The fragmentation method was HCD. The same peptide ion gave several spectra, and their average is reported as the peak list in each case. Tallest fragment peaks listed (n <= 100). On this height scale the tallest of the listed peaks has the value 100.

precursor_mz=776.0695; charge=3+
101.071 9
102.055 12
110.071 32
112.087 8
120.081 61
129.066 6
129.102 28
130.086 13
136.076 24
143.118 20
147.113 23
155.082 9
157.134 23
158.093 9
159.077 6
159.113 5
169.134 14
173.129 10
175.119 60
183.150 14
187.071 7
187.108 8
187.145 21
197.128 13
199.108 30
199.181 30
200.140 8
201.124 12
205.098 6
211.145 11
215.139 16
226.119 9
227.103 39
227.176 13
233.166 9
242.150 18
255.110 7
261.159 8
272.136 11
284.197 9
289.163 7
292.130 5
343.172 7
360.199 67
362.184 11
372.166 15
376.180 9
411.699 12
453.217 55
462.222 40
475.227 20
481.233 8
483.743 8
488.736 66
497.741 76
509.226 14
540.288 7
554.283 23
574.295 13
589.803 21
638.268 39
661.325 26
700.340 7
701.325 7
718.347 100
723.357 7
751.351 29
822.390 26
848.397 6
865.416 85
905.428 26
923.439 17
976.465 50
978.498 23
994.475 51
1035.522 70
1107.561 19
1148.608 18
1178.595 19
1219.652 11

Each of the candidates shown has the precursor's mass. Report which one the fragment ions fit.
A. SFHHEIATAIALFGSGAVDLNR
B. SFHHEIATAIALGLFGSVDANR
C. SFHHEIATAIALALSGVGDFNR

Candidate B: SFHHEIATAIALGLFGSVDANR.

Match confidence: very high, 99%
Annotated peaks:
175.12,y(1)+ +R
289.16,y(2)+ +N
360.20,y(3)+ +A
475.23,y(4)+ +D
574.30,y(5)+ +V
661.33,y(6)+ +S
718.35,y(7)+ +G
865.42,y(8)+ +F
978.50,y(9)+ +L
1035.52,y(10)+ +G
1148.61,y(11)+ +L
1219.65,y(12)+ +A
372.17,b(3)+ +SFH
509.23,b(4)+ +H
638.27,b(5)+ +E
751.35,b(6)+ +I
376.18,b(6)++
822.39,b(7)+ +A
411.70,b(7)++
923.44,b(8)+ +T
462.22,b(8)++
994.48,b(9)+ +A
497.74,b(9)++
1107.56,b(10)+ +I
554.28,b(10)++
1178.60,b(11)+ +A
589.80,b(11)++
158.09,y(1)-NH3+
272.14,y(2)-NH3+
343.17,y(3)-NH3+
700.34,y(7)-H2O+
701.33,y(7)-NH3+
848.40,y(8)-NH3+
905.43,b(8)-H2O+
453.22,b(8)-H2O++
976.47,b(9)-H2O+
488.74,b(9)-H2O++
481.23,a(4)+
723.36,a(6)+
159.08,internal DA-CO
159.11,internal SV-CO
187.07,internal DA
187.11,internal SV
205.10,internal FG
233.17,internal LF-CO
242.15,internal ALG
261.16,internal LF
284.20,internal LGL
292.13,internal FGS
102.06,immonium E
110.07,immonium H
112.09,immonium R-NH3
120.08,immonium F